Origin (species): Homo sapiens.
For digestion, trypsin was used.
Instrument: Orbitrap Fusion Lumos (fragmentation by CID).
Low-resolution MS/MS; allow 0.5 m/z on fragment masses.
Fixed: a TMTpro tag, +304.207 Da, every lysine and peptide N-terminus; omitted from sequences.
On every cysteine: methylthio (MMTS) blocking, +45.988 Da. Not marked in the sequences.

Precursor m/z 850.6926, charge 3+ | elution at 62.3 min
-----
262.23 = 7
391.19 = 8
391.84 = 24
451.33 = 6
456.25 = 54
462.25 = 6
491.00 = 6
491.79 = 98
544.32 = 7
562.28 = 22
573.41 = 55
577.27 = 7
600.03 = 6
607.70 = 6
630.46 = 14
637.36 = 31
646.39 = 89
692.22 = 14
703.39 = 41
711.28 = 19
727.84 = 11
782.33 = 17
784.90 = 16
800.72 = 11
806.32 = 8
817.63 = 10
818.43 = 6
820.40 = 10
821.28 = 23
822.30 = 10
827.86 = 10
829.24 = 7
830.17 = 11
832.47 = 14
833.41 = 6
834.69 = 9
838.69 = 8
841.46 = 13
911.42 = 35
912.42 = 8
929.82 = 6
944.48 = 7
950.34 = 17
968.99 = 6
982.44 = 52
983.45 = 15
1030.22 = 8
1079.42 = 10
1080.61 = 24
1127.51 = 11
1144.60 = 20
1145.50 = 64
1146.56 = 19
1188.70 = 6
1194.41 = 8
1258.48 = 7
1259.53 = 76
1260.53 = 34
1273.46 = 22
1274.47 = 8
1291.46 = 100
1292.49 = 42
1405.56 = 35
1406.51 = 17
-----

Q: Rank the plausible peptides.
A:
  ASVCAEAYNPDEEEDDAESR, probability 99%

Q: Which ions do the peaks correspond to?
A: 262.23 -> y2 | 391.19 -> y3 | 391.84 -> b5++ | 456.25 -> b6++ | 462.25 -> y4 | 491.79 -> b7++ | 544.32 -> b3-H2O | 562.28 -> b3 | 573.41 -> b8++ | 577.27 -> y5 | 630.46 -> b9++ | 637.36 -> y11-H2O++ | 646.39 -> y11++ | 692.22 -> y6 | 703.39 -> y12++ | 711.28 -> b4 | 782.33 -> b5 | 784.90 -> y13++ | 800.72 -> b12++ | 820.40 -> y14++ | 821.28 -> y7 | 822.30 -> y7 iso1 | 911.42 -> b6 | 912.42 -> b6 iso1 | 929.82 -> b14++ | 950.34 -> y8 | 982.44 -> b7 | 983.45 -> b7 iso1 | 1079.42 -> y9 | 1080.61 -> b17++ | 1127.51 -> b8-H2O | 1145.50 -> b8 | 1146.56 -> b8 iso1 | 1188.70 -> b19++ | 1194.41 -> y10 | 1259.53 -> b9 | 1260.53 -> b9 iso1 | 1273.46 -> y11-H2O | 1274.47 -> y11-H2O iso1 | 1291.46 -> y11 | 1292.49 -> y11 iso1 | 1405.56 -> y12 | 1406.51 -> y12 iso1

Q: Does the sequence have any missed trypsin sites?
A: None.

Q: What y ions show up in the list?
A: y2, y3, y4, y5, y6, y7, y8, y9, y10, y11, y12, y13 and y14.